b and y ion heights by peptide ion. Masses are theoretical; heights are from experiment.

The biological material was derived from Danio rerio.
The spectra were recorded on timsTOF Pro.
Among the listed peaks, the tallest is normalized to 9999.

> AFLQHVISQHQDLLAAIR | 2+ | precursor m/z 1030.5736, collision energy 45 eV
m=288.203 h=5073 y2
m=332.197 h=4924 b3
m=359.240 h=4626 y3
m=430.277 h=7909 y4
m=460.255 h=1343 b4
m=543.361 h=1343 y5
m=597.314 h=8207 b5
m=656.445 h=9999 y6
m=696.383 h=8656 b6
m=771.472 h=1343 y7
m=809.467 h=8656 b7
m=1161.616 h=6718 b10
m=1164.648 h=4477 y10
m=1251.680 h=4328 y11

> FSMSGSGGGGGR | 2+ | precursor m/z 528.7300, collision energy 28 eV
m=235.108 h=2780 b2
m=289.162 h=792 y3
m=346.183 h=1991 y4
m=366.148 h=887 b3
m=403.205 h=2350 y5
m=453.180 h=480 b4
m=460.226 h=4509 y6
m=510.202 h=551 b5
m=547.258 h=4077 y7
m=597.234 h=863 b6
m=604.280 h=9877 y8
m=691.312 h=3213 y9
m=768.298 h=983 b9
m=822.352 h=9999 y10
m=909.384 h=1055 y11

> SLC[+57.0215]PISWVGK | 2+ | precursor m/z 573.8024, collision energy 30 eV
m=303.203 h=7778 y3
m=361.154 h=9999 b3
m=458.207 h=1357 b4
m=489.282 h=4443 y4
m=576.314 h=3210 y5
m=689.398 h=3086 y6
m=786.451 h=2593 y7
m=946.482 h=5307 y8

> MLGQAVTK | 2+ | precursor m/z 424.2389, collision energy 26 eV
m=245.132 h=3357 b2
m=248.160 h=1932 y2
m=302.153 h=983 b3
m=347.229 h=779 y3
m=418.266 h=1017 y4
m=501.249 h=1966 b5
m=546.325 h=2068 y5
m=600.317 h=407 b6
m=603.346 h=9999 y6
m=701.365 h=1457 b7
m=716.430 h=3693 y7

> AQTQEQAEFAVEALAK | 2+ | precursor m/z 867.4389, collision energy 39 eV
m=200.103 h=6576 b2
m=301.151 h=7670 b3
m=331.234 h=3698 y3
m=402.271 h=5341 y4
m=429.209 h=6161 b4
m=531.314 h=3288 y5
m=558.252 h=9999 b5
m=630.382 h=6850 y6
m=686.310 h=5068 b6
m=701.419 h=1233 y7
m=757.348 h=7260 b7
m=848.488 h=6987 y8
m=886.390 h=6025 b8
m=977.530 h=3152 y9
m=1033.458 h=6713 b9
m=1048.567 h=7944 y10
m=1104.496 h=1233 b10
m=1176.626 h=4931 y11
m=1305.668 h=6303 y12

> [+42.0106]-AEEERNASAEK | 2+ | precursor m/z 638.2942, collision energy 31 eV
m=243.098 h=8105 b2
m=276.155 h=6894 y2
m=347.193 h=3620 y3
m=372.140 h=6035 b3
m=434.225 h=4482 y4
m=501.183 h=9999 b4
m=505.262 h=3964 y5
m=619.305 h=5346 y6
m=657.284 h=6552 b5
m=771.327 h=6723 b6
m=775.406 h=9652 y7
m=842.364 h=5864 b7
m=904.448 h=3620 y8
m=929.396 h=6552 b8
m=1000.433 h=4138 b9
m=1033.491 h=1723 y9
m=1129.476 h=5688 b10
m=1162.533 h=3620 y10

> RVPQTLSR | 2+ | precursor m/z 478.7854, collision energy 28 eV
m=256.177 h=3589 b2
m=262.151 h=2563 y2
m=353.230 h=2734 b3
m=476.283 h=3930 y4
m=481.288 h=4357 b4
m=582.336 h=3161 b5
m=604.341 h=2905 y5
m=695.420 h=5043 b6
m=701.394 h=9999 y6
m=782.452 h=1111 b7
m=800.462 h=2820 y7

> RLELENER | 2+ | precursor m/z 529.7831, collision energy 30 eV
m=270.192 h=3310 b2
m=304.162 h=3642 y2
m=399.235 h=9999 b3
m=418.204 h=6288 y3
m=512.319 h=5429 b4
m=547.247 h=1655 y4
m=641.362 h=8344 b5
m=660.331 h=2053 y5
m=755.405 h=3974 b6
m=789.374 h=596 y6
m=884.447 h=4702 b7
m=902.458 h=2185 y7

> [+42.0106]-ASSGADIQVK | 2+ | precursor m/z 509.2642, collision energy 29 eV
m=246.181 h=3361 y2
m=345.140 h=3452 b4
m=374.240 h=4868 y3
m=416.178 h=2124 b5
m=487.324 h=5576 y4
m=531.205 h=1947 b6
m=602.351 h=9999 y5
m=644.289 h=5839 b7
m=673.388 h=7524 y6
m=730.409 h=9911 y7
m=817.441 h=6015 y8
m=871.416 h=973 b9
m=904.473 h=2035 y9

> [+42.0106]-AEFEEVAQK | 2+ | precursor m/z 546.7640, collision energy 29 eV
m=243.098 h=4504 b2
m=275.171 h=2746 y2
m=346.208 h=7143 y3
m=390.166 h=6264 b3
m=445.277 h=9560 y4
m=519.209 h=5605 b4
m=574.320 h=8349 y5
m=648.251 h=2307 b5
m=703.362 h=9999 y6
m=850.430 h=3735 y7
m=979.473 h=989 y8

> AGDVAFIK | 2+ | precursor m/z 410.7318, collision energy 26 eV
m=244.093 h=2773 b3
m=260.197 h=3806 y2
m=343.161 h=9936 b4
m=407.265 h=9999 y3
m=414.198 h=1677 b5
m=478.302 h=7416 y4
m=561.267 h=903 b6
m=577.371 h=5615 y5
m=674.351 h=1355 b7
m=692.398 h=2193 y6
m=749.419 h=3032 y7